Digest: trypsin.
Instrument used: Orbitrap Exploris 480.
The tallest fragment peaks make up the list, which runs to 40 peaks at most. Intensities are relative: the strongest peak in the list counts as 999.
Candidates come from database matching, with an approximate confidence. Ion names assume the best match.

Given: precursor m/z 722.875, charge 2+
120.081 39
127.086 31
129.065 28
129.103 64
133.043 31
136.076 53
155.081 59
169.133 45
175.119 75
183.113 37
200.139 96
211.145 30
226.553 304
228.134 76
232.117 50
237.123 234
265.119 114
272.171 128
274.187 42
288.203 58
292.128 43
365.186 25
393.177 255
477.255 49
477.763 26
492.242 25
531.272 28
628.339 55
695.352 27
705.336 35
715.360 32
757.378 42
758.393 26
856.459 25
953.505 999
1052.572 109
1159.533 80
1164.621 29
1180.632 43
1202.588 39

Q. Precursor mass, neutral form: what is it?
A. (m/z − 1.00728) × 2 = 1443.735 Da.

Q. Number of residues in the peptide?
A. Number of residues: 12.

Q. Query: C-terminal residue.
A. R = arginine.

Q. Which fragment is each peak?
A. 175.119 is y1 | 272.171 is y2 | 628.339 is y5 | 757.378 is y6 | 856.459 is y7 | 953.505 is y8 | 477.255 is y8++ | 1052.572 is y9 | 1180.632 is y10 | 265.119 is b2 | 393.177 is b3 | 492.242 is b4 | 237.123 is a2 | 365.186 is a3 | 200.139 is QV-CO internal | 228.134 is QV internal | 292.128 is YQ internal | 136.076 is imm(Y)

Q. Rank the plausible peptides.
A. TYQVPVEVQEPR
Est. probability: 0.99

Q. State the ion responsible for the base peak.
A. Ion: y8. m/z: 953.505. Corresponds to the last 8 residues (PVEVQEPR), charge 1+.

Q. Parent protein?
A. Small ribosomal subunit protein uS7 (rpsG, H9UDA1), residues 83 to 94.

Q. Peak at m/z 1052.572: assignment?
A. You are looking at y9 at m/z 1052.572, which corresponds to the last 9 residues (VPVEVQEPR), charge 1+.

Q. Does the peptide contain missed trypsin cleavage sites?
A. No missed cleavages.